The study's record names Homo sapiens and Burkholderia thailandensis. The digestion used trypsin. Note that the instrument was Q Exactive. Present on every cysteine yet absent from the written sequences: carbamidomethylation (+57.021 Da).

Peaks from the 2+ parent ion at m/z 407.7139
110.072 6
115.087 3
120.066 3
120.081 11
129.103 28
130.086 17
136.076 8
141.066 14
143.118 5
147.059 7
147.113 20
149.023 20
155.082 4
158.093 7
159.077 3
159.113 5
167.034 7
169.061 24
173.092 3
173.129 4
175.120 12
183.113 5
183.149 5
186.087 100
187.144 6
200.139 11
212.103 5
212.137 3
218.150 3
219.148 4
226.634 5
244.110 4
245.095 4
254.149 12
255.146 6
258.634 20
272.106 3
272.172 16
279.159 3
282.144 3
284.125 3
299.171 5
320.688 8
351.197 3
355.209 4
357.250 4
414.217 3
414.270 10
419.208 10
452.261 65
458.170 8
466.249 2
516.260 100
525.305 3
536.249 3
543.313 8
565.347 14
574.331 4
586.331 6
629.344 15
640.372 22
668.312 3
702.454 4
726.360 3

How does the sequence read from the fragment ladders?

The neutral mass of the precursor (m/z 407.7139, 2+) is 813.413 Da.

The y series goes from the C-terminus, and its starting value is water plus a proton (19.018):
y1 175.120: +156.102 = R
y2 272.172: +97.052 = P
y3 419.208: +147.036 = M(+15.99)
y4 516.260: +97.052 = P
y5 629.344: +113.084 = L/I
Gap between the last y ion and the whole peptide (MH+): 185.08 = a gap consistent with A + N, or G + Q

For the b series, read from the N-terminus and start from a proton (1.007):
b2 186.087: +185.080 = a gap consistent with A + N, or G + Q
b3 299.171: +113.084 = L/I

These singly charged ions give only part of the sequence: [gap 185.080]LPM[Oxidation]PR. Leu and Ile weigh the same, so both are written L.

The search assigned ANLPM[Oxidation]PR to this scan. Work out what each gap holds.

185.080: AN, 185.080 by calculation
Its calculated mass is 813.417 Da, and the precursor gives 813.413.

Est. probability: 90%
Fragment annotation: a2 = 158.093, b2-NH3 = 169.061, y1 = 175.120, b2 = 186.087, y4-CH4SO(2+) = 226.634, int(PM[Oxidation]) = 245.095, y2-NH3 = 255.146, y4(2+) = 258.634, y2 = 272.172, b3-NH3 = 282.144, b3 = 299.171, y3-CH4SO = 355.209, y3 = 419.208, y4-CH4SO = 452.261, y4 = 516.260, y5-CH4SO = 565.347, y5 = 629.344, y6-NH3 = 726.360